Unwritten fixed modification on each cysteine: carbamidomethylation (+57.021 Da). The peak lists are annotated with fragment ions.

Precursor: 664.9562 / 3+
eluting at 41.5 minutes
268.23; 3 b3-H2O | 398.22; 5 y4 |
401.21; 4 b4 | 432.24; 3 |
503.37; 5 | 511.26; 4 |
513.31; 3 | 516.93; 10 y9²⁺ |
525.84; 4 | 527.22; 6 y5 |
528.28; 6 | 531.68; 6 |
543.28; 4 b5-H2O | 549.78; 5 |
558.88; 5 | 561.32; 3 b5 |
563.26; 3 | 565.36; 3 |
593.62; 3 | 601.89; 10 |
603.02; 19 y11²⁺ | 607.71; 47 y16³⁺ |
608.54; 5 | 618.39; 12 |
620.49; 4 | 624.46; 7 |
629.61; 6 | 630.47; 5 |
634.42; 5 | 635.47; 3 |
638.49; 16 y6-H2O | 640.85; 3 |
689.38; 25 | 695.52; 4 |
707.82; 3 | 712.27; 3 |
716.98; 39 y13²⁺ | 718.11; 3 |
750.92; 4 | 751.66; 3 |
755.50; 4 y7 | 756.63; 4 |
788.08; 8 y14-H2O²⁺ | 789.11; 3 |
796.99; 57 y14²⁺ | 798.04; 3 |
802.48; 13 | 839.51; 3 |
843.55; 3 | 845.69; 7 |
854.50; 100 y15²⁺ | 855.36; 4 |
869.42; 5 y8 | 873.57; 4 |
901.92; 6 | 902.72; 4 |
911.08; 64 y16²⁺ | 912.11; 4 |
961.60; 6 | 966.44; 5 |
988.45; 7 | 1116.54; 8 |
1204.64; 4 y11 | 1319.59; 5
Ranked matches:
1) ATLDCLN[Deamidated]GDYNVEEGHGK (95%)
Chemical formula: C82H125N23O33S | Monoisotopic mass: 1991.8531 Da | Precursor mass error: -3.2 ppm | Explained intensity: 62% | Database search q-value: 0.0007 | Order taken from the database: A1-T2, L6-N7, G8-D9, V12-E13, G15-K18

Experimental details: The study covers Mus musculus and Rattus norvegicus. The sample: method: Orbitrap Elite, nanoLC-MS/MS, CID top-10, positive; genotype: wild type; treatment: affinity purification with anti-GluA1-4 antibody mix. The digesting enzyme was trypsin. Peptides were fragmented with CID. Fragment tolerance: 0.5 m/z.